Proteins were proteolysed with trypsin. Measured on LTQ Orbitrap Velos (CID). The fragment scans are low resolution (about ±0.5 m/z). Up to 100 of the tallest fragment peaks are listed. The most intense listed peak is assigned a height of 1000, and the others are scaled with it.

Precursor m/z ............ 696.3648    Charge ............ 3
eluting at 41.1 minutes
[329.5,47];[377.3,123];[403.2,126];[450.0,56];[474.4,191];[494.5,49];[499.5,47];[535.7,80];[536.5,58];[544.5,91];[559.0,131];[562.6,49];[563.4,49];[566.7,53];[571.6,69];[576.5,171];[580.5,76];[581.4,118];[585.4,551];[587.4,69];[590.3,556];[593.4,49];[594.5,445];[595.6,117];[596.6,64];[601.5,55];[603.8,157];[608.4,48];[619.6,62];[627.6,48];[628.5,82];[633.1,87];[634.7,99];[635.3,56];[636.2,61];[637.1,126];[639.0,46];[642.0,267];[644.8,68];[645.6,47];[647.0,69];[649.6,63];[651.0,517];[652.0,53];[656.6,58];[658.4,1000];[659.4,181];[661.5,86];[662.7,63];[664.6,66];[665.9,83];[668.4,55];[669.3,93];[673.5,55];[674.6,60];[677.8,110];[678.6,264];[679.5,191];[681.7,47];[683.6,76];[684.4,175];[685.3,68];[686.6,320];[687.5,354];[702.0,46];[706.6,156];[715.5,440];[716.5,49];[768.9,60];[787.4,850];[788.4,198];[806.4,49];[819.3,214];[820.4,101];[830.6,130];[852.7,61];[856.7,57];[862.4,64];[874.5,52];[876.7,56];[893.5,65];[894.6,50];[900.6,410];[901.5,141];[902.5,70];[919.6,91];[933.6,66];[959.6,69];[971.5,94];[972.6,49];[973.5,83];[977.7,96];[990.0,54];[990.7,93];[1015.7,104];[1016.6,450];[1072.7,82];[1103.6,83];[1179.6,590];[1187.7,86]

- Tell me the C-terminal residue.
  Residue: arginine (R).

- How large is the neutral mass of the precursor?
  The m/z less the proton mass (1.00728), all multiplied by 3, is 2086.073 Da.

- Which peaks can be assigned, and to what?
  658.4 y6+; 787.4 y7+ +E; 900.6 y8+ +I; 971.5 y9+ +A; 1072.7 y10+ +T; 678.6 y13++ +SPV; 819.3 b7+; 1015.7 b9+ +PV; 559.0 b10++ +T; 1187.7 b11+ +A; 594.5 b11++; 651.0 b12++ +I; 715.5 b13++ +E; 585.4 b11-H2O++; 642.0 b12-H2O++; 706.6 b13-H2O++; 659.4 y6+ isotope; 788.4 y7+ isotope; 820.4 b7+ isotope; 901.5 y8+ isotope; 972.6 y9+ isotope

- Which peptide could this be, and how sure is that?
  * VREIM[+15.9949]SSPVTAIEPDASIR | almost certain, 99%

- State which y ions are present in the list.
  y6, y7, y8, y9, y10 and y13.

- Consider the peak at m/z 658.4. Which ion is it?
  mz=658.4; ion=y6+; description=the last 6 residues (PDASIR), charge 1+